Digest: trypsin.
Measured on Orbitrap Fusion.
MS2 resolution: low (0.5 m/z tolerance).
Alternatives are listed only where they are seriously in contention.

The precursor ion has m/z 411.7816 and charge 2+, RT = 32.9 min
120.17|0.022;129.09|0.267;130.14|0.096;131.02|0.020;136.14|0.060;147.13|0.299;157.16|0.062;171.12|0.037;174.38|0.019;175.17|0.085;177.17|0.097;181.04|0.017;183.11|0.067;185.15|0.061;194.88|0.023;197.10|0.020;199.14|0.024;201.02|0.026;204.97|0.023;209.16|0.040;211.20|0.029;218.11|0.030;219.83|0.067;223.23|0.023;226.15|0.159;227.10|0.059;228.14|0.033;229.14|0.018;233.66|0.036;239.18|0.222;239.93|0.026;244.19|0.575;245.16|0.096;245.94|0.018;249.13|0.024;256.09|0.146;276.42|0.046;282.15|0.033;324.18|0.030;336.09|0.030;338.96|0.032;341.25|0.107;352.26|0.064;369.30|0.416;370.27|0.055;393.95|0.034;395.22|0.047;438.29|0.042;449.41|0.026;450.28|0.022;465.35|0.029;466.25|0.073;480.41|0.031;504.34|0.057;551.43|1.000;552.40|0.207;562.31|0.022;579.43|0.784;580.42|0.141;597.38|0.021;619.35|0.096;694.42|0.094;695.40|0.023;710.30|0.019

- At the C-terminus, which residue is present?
  Lysine, symbol K.

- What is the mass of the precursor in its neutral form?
  821.549 Da; that is (m/z − 1.00728) times 2.

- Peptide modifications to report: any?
  Nope.

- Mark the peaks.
  y1 (147.13), y2 (244.19), b2 (256.09), b3 (369.30), b4 (466.25), b5 (579.43), y1-H2O (129.09), y2-H2O (226.15), b2-NH3 (239.18), b3-NH3 (352.26), b5-NH3 (562.31), a3 (341.25), a4 (438.29), a5 (551.43), b3 M+1 (370.27), b5 M+1 (580.42)

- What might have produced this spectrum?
  VRLPLPK
Confidence: near certain

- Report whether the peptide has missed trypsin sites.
  1 skipped, after R2.

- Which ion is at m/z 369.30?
  Assignment for m/z 369.30: b3, i.e. the first 3 residues (VRL), charge 1+.

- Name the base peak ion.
  m/z 551.43, ion a5, the first 5 residues (VRLPL), charge 1+, minus CO.